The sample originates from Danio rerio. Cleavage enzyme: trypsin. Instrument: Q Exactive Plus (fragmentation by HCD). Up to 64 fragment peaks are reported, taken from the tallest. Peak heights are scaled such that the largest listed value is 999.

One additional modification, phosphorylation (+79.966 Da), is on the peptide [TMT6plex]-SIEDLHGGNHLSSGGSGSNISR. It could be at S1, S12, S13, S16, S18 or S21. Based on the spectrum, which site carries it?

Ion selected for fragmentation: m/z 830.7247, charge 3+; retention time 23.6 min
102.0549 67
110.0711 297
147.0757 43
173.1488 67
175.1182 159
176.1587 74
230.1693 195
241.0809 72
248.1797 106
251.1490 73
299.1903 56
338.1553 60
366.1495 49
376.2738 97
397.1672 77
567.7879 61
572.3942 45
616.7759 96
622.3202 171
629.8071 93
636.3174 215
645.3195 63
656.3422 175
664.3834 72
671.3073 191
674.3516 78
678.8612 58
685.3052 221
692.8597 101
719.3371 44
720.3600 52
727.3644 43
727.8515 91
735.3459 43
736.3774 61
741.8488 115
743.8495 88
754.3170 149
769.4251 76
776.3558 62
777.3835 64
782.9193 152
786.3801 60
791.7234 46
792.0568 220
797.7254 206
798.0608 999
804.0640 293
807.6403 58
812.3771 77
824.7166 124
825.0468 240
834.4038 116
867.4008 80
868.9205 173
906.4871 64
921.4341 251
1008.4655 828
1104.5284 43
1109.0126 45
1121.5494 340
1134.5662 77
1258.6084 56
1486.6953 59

Looking at b10++ at 685.3052, y11 at 1008.4655 and y12 at 1121.5494, the match is with S1, not with S12. Looking at y10 at 921.4341, y11 at 1008.4655 and y12 at 1121.5494, the match is with S1, not with S13. S1, not S16, is consistent with y10 at 921.4341, y11 at 1008.4655 and y12 at 1121.5494. The site of modification is S1; the peptide is [TMT6plex]-S[Phospho]IEDLHGGNHLSSGGSGSNISR.

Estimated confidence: almost certain, 99%
Peak identities: 175.1182 y1 | 720.3600 y7 | 777.3835 y8 | 834.4038 y9 | 921.4341 y10 | 1008.4655 y11 | 1121.5494 y12 | 1258.6084 y13 | 629.8071 y13++ | 1486.6953 y16 | 743.8495 y16++ | 812.3771 y17++ | 868.9205 y18++ | 397.1672 b1 | 754.3170 b4 | 867.4008 b5 | 616.7759 b9++ | 685.3052 b10++ | 741.8488 b11++ | 1104.5284 y12-NH3 | 656.3422 b4-H3PO4 | 769.4251 b5-H3PO4 | 906.4871 b6-H3PO4 | 1134.5662 b9-H3PO4 | 567.7879 b9-H3PO4++ | 636.3174 b10-H3PO4++ | 692.8597 b11-H3PO4++ | 736.3774 b12-H3PO4++ | 776.3558 b12-H2O++ | 798.0608 p-H3PO4+++ | 824.7166 p-H2O+++ | 825.0468 p-NH3+++ | 251.1490 LH internal | 366.1495 HGGN internal | 102.0549 imm. E | 110.0711 imm. H | 230.1693 cleaved tag